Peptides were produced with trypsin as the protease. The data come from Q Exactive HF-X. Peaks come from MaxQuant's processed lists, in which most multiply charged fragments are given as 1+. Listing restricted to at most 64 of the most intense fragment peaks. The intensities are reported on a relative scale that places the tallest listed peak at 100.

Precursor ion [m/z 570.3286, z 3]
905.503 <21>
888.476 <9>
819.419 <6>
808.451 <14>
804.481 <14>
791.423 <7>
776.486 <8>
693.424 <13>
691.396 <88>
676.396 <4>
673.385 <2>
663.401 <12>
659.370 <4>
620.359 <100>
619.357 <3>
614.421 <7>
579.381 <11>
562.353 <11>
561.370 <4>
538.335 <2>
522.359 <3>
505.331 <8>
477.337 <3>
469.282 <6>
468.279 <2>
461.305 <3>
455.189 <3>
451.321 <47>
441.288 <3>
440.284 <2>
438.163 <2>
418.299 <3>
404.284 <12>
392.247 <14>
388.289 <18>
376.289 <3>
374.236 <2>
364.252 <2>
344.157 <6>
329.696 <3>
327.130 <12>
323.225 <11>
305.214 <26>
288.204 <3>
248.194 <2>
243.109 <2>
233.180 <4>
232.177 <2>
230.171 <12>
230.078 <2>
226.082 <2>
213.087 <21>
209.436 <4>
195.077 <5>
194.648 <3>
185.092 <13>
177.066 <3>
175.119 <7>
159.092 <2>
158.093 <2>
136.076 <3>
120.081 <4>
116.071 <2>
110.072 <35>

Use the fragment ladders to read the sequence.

The neutral mass calculated from the precursor m/z 570.3286 and charge 3+ is 1707.964 Da.

y ions read from the C-terminal end; the starting point is water plus a proton (19.018):
y1 451.321: +432.303 = K(+304.21)
y2 579.381: +128.060 = Q
y3 693.424: +114.043 = N
y4 808.451: +115.027 = D
y5 905.503: +97.052 = P
End of the y ladder to MH+: 803.47 = an unread stretch

For the b series, read from the N-terminus and start from a proton (1.007):
b1 392.247: +391.240 = S with the terminal +304.21
b2 505.331: +113.084 = L/I
b3 620.359: +115.028 = D
b4 691.396: +71.037 = A
b5 804.481: +113.085 = L/I

The spectrum matches (+304.21)-SIDAIPDNQK(+304.21), whose calculated mass is 1707.965 Da. The steps do not tell L from I, so the letters chosen there are not shown by the ladders.

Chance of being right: 0.99
Identified fragments:
internal PD-CO 185.092
internal PD 213.087
internal DN 230.078
internal NQ 243.109
cleaved tag 305.214
internal PDN 327.130
a1 364.252
b1 392.247
y1 451.321
internal PDNQ 455.189
a2 477.337
b2 505.331
y2-H2O 561.370
y2-NH3 562.353
y2 579.381
b3 620.359
y9²⁺ 659.370
a4 663.401
b4-H2O 673.385
y3-NH3 676.396
b4 691.396
y3 693.424
a5 776.486
y4-NH3 791.423
b5 804.481
y4 808.451
y5-NH3 888.476
y5 905.503